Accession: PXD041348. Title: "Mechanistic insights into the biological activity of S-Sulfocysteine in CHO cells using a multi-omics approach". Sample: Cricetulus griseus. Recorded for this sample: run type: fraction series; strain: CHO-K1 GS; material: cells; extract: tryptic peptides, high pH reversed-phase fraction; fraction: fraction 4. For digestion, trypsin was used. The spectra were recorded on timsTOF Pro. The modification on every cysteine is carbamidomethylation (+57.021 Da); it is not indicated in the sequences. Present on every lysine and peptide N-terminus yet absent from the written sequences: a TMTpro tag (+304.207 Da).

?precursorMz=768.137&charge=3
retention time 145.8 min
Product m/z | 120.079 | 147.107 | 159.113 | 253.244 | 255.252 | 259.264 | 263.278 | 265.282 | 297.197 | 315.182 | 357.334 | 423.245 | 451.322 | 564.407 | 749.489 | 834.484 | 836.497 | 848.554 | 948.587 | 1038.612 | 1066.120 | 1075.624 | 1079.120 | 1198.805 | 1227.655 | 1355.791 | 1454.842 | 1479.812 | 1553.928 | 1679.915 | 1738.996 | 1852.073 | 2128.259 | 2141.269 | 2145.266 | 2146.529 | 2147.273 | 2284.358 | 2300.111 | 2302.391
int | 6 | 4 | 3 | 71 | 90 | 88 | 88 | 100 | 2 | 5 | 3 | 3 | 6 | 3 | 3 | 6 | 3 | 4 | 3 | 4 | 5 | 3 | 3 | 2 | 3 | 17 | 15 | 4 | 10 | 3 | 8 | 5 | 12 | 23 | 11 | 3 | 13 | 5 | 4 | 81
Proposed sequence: LDKFNEVVNALK (0.90)
Modifications: only the fixed ones | Formula: C87[13C]21H179N19[15N]6O28 | Theoretical neutral mass: 2301.3878 Da | Intensity explained: 23% | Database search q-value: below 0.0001 | Measured neutral mass: 2301.389 Da | Order not fixed by the main ion series: L1-E6
Matched peaks: 120.079 Imm-F | 451.322 y1 | 564.407 y2 | 749.489 y4 | 834.484 b9++ | 848.554 y5 | 948.587 b3-NH3 | 1355.791 b6 | 1454.842 b7 | 1553.928 b8 | 1738.996 b10 | 1852.073 b11 | 2302.391 precursor